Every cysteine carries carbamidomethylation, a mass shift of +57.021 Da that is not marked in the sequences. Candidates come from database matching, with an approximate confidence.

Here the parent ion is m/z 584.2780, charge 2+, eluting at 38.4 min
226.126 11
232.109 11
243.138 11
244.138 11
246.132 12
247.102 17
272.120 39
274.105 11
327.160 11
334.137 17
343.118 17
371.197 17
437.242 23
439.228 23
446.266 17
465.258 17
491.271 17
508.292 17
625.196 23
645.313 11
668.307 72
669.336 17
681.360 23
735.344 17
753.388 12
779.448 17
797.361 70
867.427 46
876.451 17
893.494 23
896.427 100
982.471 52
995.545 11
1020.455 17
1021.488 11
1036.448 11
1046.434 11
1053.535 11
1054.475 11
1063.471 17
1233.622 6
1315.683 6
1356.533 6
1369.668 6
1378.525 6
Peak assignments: y3 +YVR at 437.242 | y4 +A at 508.292 | y5 +C at 668.307 | y6 +E at 797.361 | y7 +V at 896.427 | b3 +DGV at 272.120 | b4 +V at 371.197
Top candidate: DGVVECAYVR (secure)
Error: +2.1 ppm
Bonds covered: 5 of 9
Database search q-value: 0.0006
Observed mass: 1166.541 Da
Stretches of unproven order: D1-V3, Y8-R10

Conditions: Taxonomy: Oncorhynchus mykiss. Experimental condition: material: posterior intestinal mucosa; treatment: Yersinia ruckeri biotype 1 (CSF007-82) bath exposure; time: 3 days post exposure; extract: FASP tryptic digest. Proteins were digested with trypsin. Source instrument: TripleTOF 5600.